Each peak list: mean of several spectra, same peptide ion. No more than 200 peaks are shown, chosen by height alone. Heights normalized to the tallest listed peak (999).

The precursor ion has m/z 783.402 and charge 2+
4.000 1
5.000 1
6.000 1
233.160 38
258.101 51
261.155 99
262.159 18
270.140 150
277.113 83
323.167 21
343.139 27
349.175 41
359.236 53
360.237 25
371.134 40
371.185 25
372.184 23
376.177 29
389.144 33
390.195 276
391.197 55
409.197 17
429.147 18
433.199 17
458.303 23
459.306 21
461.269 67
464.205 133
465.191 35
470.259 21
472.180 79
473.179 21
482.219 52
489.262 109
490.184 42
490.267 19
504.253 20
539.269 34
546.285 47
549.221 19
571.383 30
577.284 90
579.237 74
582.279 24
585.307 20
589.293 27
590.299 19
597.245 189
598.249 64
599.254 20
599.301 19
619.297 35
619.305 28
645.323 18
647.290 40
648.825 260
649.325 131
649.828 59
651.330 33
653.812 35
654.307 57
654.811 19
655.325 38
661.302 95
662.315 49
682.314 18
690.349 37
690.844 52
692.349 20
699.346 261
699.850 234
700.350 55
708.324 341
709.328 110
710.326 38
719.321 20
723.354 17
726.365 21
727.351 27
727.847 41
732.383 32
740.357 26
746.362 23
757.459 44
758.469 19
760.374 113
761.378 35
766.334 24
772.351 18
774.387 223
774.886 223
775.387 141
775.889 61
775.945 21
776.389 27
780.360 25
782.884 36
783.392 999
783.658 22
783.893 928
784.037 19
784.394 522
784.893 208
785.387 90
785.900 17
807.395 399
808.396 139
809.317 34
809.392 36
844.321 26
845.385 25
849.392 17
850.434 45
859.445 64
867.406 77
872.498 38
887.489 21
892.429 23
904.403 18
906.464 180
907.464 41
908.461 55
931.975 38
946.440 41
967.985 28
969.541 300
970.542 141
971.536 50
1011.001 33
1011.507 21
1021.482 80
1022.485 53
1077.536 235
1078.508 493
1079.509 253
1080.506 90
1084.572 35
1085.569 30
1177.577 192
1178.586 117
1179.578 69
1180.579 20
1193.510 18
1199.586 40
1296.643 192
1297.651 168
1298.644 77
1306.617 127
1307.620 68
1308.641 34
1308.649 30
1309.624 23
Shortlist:
1. PATPDDPDWLVALR: 0.99
Calculated mass: 1564.7886 Da
Explained intensity: 50%
Peak labels: 270.140 is b3, 349.175 is b4-H2O, 359.236 is y3, 360.237 is y3 isotope, 458.303 is y4, 464.205 is b5-H2O, 482.219 is b5, 571.383 is y5, 579.237 is b6-H2O, 597.245 is b6, 598.249 is b6 isotope, 599.254 is b6 2nd isotope, 648.825 is y11^2+, 649.325 is y11^2+ isotope, 649.828 is y11^2+ 2nd isotope, 690.349 is y12-H2O^2+, 690.844 is y12-NH3^2+, 699.346 is y12^2+, 699.850 is y12^2+ isotope, 700.350 is y12^2+ 2nd isotope, 726.365 is y13-NH3^2+, 757.459 is y6, 758.469 is y6 isotope, 774.387 is prec-H2O^2+, 774.886 is prec-H2O^2+ isotope, 775.387 is prec-H2O^2+ 2nd isotope, 775.889 is prec-H2O^2+ 3rd isotope, 783.392 is prec^2+, 783.893 is prec^2+ isotope, 784.394 is prec^2+ 2nd isotope, 784.893 is prec^2+ 3rd isotope, 809.317 is b8, 872.498 is y7, 969.541 is y8, 970.542 is y8 isotope, 971.536 is y8 2nd isotope, 1084.572 is y9, 1085.569 is y9 isotope, 1199.586 is y10, 1296.643 is y11, 1297.651 is y11 isotope, 1298.644 is y11 2nd isotope

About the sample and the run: The sample comes from Zea mays. Note that fragmentation was by CID.